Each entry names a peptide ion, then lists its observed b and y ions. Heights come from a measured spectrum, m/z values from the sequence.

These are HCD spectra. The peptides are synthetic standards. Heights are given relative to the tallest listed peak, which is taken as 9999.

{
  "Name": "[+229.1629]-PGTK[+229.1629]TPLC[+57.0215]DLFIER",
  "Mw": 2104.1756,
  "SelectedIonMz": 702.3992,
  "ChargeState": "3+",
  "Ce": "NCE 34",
  "mz": [175.119, 304.162, 384.244, 417.246, 421.779, 472.302, 485.292, 564.314, 577.371, 581.800, 657.386, 677.398, 714.900, 771.442, 792.425, 810.953, 844.976, 861.477, 889.987, 901.518, 943.598, 952.456, 966.039, 1162.593, 1263.640],
  "intensity": [5000, 300, 200, 200, 1200, 3701, 400, 400, 1500, 200, 800, 4699, 9999, 2500, 400, 300, 2400, 300, 300, 800, 200, 800, 1600, 900, 300],
  "label": ["y(1)", "y(2)", "b(2)", "y(3)", "b(4)^2", "b(5)^2", "b(3)", "y(4)", "b(7)^2", "y(9)^2", "b(8)^2", "y(5)", "b(9)^2", "b(10)^2", "y(6)", "y(11)^2", "b(11)^2", "y(12)^2", "y(13)^2", "b(12)^2", "b(5)", "y(7)", "b(13)^2", "y(9)", "y(10)"]
}

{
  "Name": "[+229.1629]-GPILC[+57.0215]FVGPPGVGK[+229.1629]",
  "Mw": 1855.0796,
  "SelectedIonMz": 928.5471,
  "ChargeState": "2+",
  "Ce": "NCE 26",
  "mz": [287.192, 376.276, 433.297, 497.328, 532.366, 589.387, 610.413, 686.440, 770.443, 783.493, 785.455, 840.514, 917.512, 939.582, 1016.580, 1073.602, 1086.651, 1170.654, 1246.682, 1324.729, 1359.766, 1423.797, 1569.902],
  "intensity": [1300, 1400, 3601, 1899, 400, 400, 3300, 1200, 2199, 6699, 1200, 9999, 3000, 2500, 7699, 6000, 1999, 300, 2700, 400, 1500, 1700, 600],
  "label": ["b(1)", "y(1)", "y(2)", "b(3)", "y(3)", "y(4)", "b(4)", "y(5)", "b(5)", "y(6)", "y(13)^2", "y(7)", "b(6)", "y(8)", "b(7)", "b(8)", "y(9)", "b(9)", "y(10)", "b(11)", "y(11)", "b(12)", "y(13)"]
}

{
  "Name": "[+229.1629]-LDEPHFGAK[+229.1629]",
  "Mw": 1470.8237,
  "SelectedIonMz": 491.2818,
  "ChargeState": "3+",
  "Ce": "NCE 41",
  "mz": [343.254, 376.276, 394.734, 411.221, 443.261, 447.313, 458.281, 504.334, 513.266, 587.324, 651.403, 684.377, 788.462, 821.435, 885.514],
  "intensity": [1100, 2099, 600, 700, 100, 1300, 8998, 6601, 100, 9999, 5097, 3000, 400, 400, 100],
  "label": ["b(1)", "y(1)", "y(5)^2", "b(5)^2", "y(6)^2", "y(2)", "b(2)", "y(3)", "b(7)^2", "b(3)", "y(4)", "b(4)", "y(5)", "b(5)", "y(6)"]
}

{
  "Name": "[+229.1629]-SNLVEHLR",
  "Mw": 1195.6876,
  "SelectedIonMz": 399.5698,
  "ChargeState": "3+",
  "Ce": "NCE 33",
  "mz": [175.119, 213.135, 277.656, 288.203, 317.202, 327.190, 425.262, 431.245, 544.329, 554.305, 643.398, 653.373, 772.440],
  "intensity": [1999, 1300, 200, 1300, 700, 200, 3601, 9999, 7299, 7201, 800, 1500, 400],
  "label": ["y(1)", "y(3)^2", "y(4)^2", "y(2)", "b(1)", "y(5)^2", "y(3)", "b(2)", "b(3)", "y(4)", "b(4)", "y(5)", "b(5)"]
}